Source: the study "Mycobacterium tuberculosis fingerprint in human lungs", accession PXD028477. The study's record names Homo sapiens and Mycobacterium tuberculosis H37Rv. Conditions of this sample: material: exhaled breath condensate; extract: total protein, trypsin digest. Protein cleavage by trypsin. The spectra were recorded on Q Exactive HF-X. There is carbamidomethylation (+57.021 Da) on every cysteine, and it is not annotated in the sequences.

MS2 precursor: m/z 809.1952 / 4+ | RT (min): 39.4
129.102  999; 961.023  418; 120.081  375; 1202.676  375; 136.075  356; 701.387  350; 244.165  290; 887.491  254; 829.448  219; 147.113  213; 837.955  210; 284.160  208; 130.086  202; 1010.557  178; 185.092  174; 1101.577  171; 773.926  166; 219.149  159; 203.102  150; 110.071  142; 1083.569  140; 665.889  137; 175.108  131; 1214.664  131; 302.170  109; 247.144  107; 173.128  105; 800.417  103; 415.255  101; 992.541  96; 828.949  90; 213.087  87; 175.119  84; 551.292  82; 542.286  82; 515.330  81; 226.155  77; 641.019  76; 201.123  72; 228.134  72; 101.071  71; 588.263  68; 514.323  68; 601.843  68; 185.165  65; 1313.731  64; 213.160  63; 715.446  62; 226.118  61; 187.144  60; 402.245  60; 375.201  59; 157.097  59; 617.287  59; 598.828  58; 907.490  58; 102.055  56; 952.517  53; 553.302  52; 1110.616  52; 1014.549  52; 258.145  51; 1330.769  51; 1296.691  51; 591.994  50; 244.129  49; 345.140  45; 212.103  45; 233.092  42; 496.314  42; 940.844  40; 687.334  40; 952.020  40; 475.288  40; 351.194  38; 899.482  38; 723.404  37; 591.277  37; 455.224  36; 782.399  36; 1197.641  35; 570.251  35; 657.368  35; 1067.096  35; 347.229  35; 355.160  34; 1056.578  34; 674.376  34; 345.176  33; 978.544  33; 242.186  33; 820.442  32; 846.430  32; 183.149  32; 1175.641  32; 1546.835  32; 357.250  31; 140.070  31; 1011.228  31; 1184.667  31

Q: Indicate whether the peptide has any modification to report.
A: No, nothing to report.

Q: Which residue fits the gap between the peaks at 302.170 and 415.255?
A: The spacing comes out at 113.085. That corresponds to leucine or isoleucine (L/I), residue mass 113.084.

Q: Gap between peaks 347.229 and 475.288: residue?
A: They sit 128.059 apart, and that matches glutamine (Q) (residue mass 128.059).

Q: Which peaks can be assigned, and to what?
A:
147.113 y1
347.229 y3
475.288 y4
701.387 y6
351.194 y6 2+
992.541 y8
1202.676 y10
601.843 y10 2+
1330.769 y11
665.889 y11 2+
723.404 y12 2+
1546.835 y13
773.926 y13 2+
837.955 y14 2+
887.491 y15 2+
591.994 y15 3+
961.023 y16 2+
641.019 y16 3+
1010.557 y17 2+
1067.096 y18 2+
1110.616 y19 2+
1296.691 y22 2+
907.490 y23 3+
1011.228 y26 3+
203.102 b2
302.170 b3
415.255 b4
514.323 b5
1014.549 b9
1101.577 b10
551.292 b10 2+
1214.664 b11
1313.731 b12
657.368 b12 2+
129.102 y1-H2O
130.086 y1-NH3
1184.667 y10-H2O
828.949 y14-H2O 2+
829.448 y14-NH3 2+
952.020 y16-H2O 2+
185.092 b2-H2O
284.160 b3-H2O
496.314 b5-H2O
1083.569 b10-H2O
542.286 b10-H2O 2+
1197.641 b11-NH3
598.828 b11-H2O 2+
175.108 a2
173.128 int. TV-CO
185.165 int. VL-CO
201.123 int. TV
213.160 int. VL
219.149 int. VF-CO
226.155 int. KP
228.134 int. VQ
244.129 int. DK
247.144 int. VF
345.140 int. QTD
345.176 int. TDK
355.160 int. PEQ
375.201 int. FVQ
101.071 Imm-Q
102.055 Imm-E
120.081 Imm-F
136.075 Imm-Y
952.517 y16-H2O 2+ isotope

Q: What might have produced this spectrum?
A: {"TTVLVKNEESLVFVQTDKPIYKPEQTVK": "secure, 99%"}

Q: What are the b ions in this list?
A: b2, b3, b4, b5, b9, b10, b11 and b12.

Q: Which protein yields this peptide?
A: Alpha-2-macroglobulin (A2M, Q7SIH1, Bos taurus), residues 118 to 145.